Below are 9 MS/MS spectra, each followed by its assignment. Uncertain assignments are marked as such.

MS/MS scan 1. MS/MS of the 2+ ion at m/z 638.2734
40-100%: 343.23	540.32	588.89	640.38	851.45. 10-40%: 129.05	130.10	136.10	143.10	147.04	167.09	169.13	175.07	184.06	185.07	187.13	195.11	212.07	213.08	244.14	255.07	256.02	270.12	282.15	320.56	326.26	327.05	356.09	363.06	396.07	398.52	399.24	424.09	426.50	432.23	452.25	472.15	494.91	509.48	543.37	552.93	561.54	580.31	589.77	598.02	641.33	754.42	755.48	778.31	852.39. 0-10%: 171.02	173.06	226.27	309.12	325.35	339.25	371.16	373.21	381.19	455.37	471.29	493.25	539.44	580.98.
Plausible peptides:
1. AAS(+79.97)DPNPAEPAR - confident
Molecular formula: C49H79N16O22P; Calculated monoisotopic mass: 1274.5292 Da; Precursor mass error: +2.4 ppm; Observed mass: 1274.532 Da; Residues whose order the peaks leave open: S3-D4, P10-A11
Peak identities: 143.10 [b2], 175.07 [y1], 212.07 [b3-H3PO4], 282.15 [a3], 327.05 [b4-H3PO4], 343.23 [y3], 472.15 [y4], 543.37 [y5], 588.89 [precursor-H3PO4(2+)], 640.38 [y6], 641.33 [y6+i], 754.42 [y7], 755.48 [y7+i], 851.45 [y8], 852.39 [y8+i]

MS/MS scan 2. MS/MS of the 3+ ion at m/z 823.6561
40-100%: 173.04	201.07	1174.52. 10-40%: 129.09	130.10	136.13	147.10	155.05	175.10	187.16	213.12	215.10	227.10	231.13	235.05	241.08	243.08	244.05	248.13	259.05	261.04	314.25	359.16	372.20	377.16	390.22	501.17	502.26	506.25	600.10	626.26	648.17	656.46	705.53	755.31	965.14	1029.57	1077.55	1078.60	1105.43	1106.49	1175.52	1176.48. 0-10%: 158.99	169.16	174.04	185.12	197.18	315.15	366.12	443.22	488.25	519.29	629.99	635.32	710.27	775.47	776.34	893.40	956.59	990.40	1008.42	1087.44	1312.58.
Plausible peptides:
1. AELEEMEEVHPS(+79.97)DEEEEETK - confident
Molecular formula: C97H150N23O48PS; Calculated monoisotopic mass: 2467.9462 Da; Precursor mass error: +0.1 ppm; Observed mass: 2467.946 Da; Residues whose order the peaks leave open: A1-E2, E5-V9, H10-S12
Peak identities: 129.09 [y1-H2O], 147.10 [y1], 173.04 [a2], 201.07 [b2], 231.13 [y2-NH3], 248.13 [y2], 314.25 [b3], 359.16 [y3-H2O], 377.16 [y3], 443.22 [b4], 488.25 [y4-H2O], 506.25 [y4], 635.32 [y5], 656.46 [y11-H3PO4(2+)], 705.53 [y11(2+)], 893.40 [y7], 990.40 [y8-H2O], 1008.42 [y8], 1029.57 [y17-H3PO4(2+)]

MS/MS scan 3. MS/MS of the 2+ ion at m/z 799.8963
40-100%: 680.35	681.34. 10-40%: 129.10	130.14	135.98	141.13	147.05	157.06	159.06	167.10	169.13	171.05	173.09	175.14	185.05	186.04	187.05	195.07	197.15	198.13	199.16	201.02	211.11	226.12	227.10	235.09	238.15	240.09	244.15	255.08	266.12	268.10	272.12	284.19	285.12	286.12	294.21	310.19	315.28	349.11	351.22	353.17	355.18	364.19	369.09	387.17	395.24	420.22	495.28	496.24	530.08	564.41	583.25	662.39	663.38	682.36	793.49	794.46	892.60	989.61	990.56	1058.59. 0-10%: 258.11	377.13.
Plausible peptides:
1. ASVGQS(+79.97)PVLPSTTFK - confident
Molecular formula: C68H112N17O25P; Calculated monoisotopic mass: 1597.7753 Da; Precursor mass error: +1.7 ppm; Observed mass: 1597.778 Da; Residues whose order the peaks leave open: A1-S2, Q5-S6
Peak identities: 129.10 [y1-H2O], 141.13 [b2-H2O], 147.05 [y1], 159.06 [b2], 240.09 [b3-H2O], 258.11 [b3], 294.21 [y2], 315.28 [b4], 395.24 [y3], 495.28 [y9(2+)], 496.24 [y4], 583.25 [y5], 662.39 [y6-H2O or y12-H2O(2+)], 663.38 [y6-NH3], 680.35 [y6], 681.34 [y6+i], 793.49 [y7], 794.46 [y7+i], 892.60 [y8], 989.61 [y9], 1058.59 [y10-H3PO4]

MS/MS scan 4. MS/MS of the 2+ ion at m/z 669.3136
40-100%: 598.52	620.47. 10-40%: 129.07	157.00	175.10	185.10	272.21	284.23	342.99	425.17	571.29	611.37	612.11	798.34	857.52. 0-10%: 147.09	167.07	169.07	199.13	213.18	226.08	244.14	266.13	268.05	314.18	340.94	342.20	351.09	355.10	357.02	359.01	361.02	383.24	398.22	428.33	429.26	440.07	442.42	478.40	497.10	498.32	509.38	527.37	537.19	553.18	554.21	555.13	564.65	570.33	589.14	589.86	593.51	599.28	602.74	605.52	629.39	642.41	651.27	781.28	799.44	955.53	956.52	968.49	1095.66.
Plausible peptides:
1. RVSS(+79.97)DPVGTSPR - possible
2. RVSSDPVGT(+79.97)SPR - unlikely
3. RVSSDPVGTS(+79.97)PR - unlikely
Observed mass: 1336.613 Da
Peak identities, taking the likeliest candidate: 129.07 [a1], 157.00 [y1-H2O], 175.10 [y1], 272.21 [y2], 342.20 [y3-NH3], 342.99 [b3], 359.01 [y3], 527.37 [b5-H3PO4], 620.47 [precursor-H3PO4(2+)], 968.49 [b10-H3PO4]

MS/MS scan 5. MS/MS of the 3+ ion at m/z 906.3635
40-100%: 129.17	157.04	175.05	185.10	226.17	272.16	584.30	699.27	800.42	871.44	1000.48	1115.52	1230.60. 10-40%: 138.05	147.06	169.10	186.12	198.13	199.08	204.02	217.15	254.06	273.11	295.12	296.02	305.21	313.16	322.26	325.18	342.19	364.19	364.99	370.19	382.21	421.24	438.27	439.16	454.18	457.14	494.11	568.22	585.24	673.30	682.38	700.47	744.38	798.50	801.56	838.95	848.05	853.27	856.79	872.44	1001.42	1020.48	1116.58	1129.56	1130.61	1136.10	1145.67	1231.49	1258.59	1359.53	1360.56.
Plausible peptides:
1. SPQGSSESTS(+79.97)SDKEDDEATDYVFR - unlikely
2. SPQGSSEST(+79.97)SSDKEDDEATDYVFR - unlikely
3. SPQGSSES(+79.97)TSSDKEDDEATDYVFR - unlikely
4. SPQGSSESTSS(+79.97)DKEDDEATDYVFR - unlikely
Observed mass: 2716.069 Da
Peak identities, taking the likeliest candidate: 157.04 [a2 or y1-H2O], 175.05 [y1], 185.10 [b2], 295.12 [b3-H2O], 305.21 [y2-NH3], 313.16 [b3], 322.26 [y2], 342.19 [a4], 370.19 [b4], 421.24 [y3], 457.14 [b5], 584.30 [y4], 585.24 [y4+i], 673.30 [b7], 682.38 [y5-NH3 or y17(3+)], 699.27 [y5], 700.47 [y5+i], 744.38 [y12(2+) or b14(2+)], 800.42 [y6], 801.56 [y6+i], 871.44 [y7], 872.44 [y7+i], 1000.48 [y8], 1001.42 [y8+i], 1115.52 [y9], 1116.58 [y9+i], 1230.60 [y10], 1231.49 [y10+i], 1359.53 [y11], 1360.56 [y11+i]

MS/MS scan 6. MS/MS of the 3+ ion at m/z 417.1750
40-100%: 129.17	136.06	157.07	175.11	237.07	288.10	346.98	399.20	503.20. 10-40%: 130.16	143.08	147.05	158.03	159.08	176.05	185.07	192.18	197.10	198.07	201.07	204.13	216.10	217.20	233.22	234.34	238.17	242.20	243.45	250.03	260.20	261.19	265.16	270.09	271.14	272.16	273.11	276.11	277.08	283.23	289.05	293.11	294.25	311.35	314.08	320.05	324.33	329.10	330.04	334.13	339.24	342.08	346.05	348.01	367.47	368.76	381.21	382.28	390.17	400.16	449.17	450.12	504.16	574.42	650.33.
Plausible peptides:
1. TYS(+79.97)DEASQLR - likely
2. T(+79.97)YSDEASQLR - unlikely
Observed mass: 1248.503 Da
Peak identities, taking the likeliest candidate: 136.06 [Y immonium], 157.07 [y1-H2O], 175.11 [y1], 237.07 [a2], 265.16 [b2], 288.10 [y2], 334.13 [b3-H3PO4], 368.76 [b7-H3PO4(2+)], 449.17 [b4-H3PO4], 450.12 [b4-H3PO4+i], 503.20 [y4], 504.16 [y4+i], 574.42 [y5]

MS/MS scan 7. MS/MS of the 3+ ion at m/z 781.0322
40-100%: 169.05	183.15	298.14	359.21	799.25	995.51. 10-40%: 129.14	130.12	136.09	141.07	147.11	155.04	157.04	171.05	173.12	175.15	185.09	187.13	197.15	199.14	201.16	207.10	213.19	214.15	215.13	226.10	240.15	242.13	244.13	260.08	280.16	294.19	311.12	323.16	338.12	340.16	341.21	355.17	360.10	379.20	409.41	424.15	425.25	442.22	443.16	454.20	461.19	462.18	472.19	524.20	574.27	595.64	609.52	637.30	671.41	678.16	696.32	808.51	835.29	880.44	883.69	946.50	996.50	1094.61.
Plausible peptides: unidentified
Observed mass: 2340.075 Da

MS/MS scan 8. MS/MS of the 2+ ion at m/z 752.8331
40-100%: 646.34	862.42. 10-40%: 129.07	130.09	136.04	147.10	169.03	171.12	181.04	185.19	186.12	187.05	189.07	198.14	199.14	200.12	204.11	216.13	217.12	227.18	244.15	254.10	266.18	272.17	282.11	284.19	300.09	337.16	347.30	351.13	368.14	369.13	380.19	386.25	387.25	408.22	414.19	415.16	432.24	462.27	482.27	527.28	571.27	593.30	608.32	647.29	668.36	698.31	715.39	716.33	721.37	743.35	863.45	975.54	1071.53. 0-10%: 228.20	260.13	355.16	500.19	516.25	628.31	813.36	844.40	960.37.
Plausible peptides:
1. ESTNIFS(+79.97)PSDSLK - confident
Molecular formula: C61H98N15O27P; Calculated monoisotopic mass: 1503.6494 Da; Precursor mass error: +1.5 ppm; Observed mass: 1503.652 Da; Residues whose order the peaks leave open: E1-N4, P8-S9
Peak identities: 129.07 [y1-H2O], 147.10 [y1], 189.07 [a2], 199.14 [b2-H2O], 260.13 [y2], 300.09 [b3-H2O], 347.30 [y3], 414.19 [b4-H2O], 432.24 [b4], 462.27 [y4], 527.28 [b5-H2O], 628.31 [y6-H2O], 646.34 [y6], 647.29 [y6+i], 715.39 [y7-H3PO4], 716.33 [y7-H3PO4+i], 813.36 [y7], 862.42 [y8-H3PO4], 863.45 [y8-H3PO4+i], 960.37 [y8], 975.54 [y9-H3PO4]

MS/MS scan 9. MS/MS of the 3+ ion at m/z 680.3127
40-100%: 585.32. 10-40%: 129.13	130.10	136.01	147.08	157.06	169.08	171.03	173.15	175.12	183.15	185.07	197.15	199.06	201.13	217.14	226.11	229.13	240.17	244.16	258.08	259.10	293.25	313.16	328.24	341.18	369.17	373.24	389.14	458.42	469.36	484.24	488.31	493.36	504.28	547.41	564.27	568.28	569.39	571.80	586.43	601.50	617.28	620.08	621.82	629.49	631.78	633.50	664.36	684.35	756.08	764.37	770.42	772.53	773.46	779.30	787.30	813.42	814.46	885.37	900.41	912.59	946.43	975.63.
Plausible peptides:
1. AVDSS(+79.97)SEEIEVEVPVVDR - possible
2. AVDSSS(+79.97)EEIEVEVPVVDR - unlikely
3. AVDS(+79.97)SSEEIEVEVPVVDR - unlikely
Observed mass: 2037.916 Da
Peak identities, taking the likeliest candidate: 157.06 [y1-H2O], 171.03 [b2], 175.12 [y1], 373.24 [b4], 389.14 [y3], 488.31 [y4], 564.27 [b10(2+)], 568.28 [y5-NH3], 585.32 [y5], 586.43 [y5+i], 629.49 [b12-H3PO4(2+)], 684.35 [y6], 787.30 [b8-H3PO4], 813.42 [y7], 814.46 [y7+i], 885.37 [b8], 900.41 [b9-H3PO4], 912.59 [y8]

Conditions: The specimen is from Mus musculus. What were the spectra measured on? Orbitrap Fusion Lumos. Fragments were measured at unit resolution, so match them within 0.5 m/z.